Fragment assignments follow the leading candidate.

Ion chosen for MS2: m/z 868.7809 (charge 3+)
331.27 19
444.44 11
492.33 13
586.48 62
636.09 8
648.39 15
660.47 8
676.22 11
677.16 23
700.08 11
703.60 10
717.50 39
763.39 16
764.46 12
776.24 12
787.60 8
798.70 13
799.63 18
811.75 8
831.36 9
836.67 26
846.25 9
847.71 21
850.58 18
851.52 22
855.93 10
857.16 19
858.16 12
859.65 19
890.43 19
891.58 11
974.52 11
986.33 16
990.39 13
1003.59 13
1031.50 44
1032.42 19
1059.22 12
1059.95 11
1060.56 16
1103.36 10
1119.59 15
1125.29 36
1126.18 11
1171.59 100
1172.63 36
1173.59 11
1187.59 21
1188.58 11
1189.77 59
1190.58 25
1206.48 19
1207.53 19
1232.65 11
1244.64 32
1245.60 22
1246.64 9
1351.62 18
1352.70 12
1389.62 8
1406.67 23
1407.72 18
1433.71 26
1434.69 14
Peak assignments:
| m/z | ion |
|---|---|
| 1171.59 | y11 |
| 586.48 | y11++ |
| 1189.77 | y21++ |
| 717.50 | b12++ |
| 1172.63 | y11 isotope |
| 1125.29 | y20++ |
| 1433.71 | b12 |
| 890.43 | y8 |
| 1206.48 | b10 |
| 1434.69 | b12 isotope |
| 1003.59 | y9 |
| 776.24 | y7 |
| 891.58 | y8 isotope |
| 700.08 | y13++ |
| 831.36 | y22+++ |
| 636.09 | y12++ |
Ranking:
  LLEMM(ox)QEDSLKVPAINVNDSITK (favoured, 80%)
  LLEM(ox)MQEDSLKVPAINVNDSITK (outside chance, 20%)
The doubt is over which residue is modified.
Precursor neutral mass: 2603.321 Da

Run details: The study's record names Bathymodiolus thermophilus and Bathymodiolus azoricus. Sample details: material: gill tissue. Protease for the digest: trypsin. Low-resolution MS/MS; allow 0.5 m/z on fragment masses.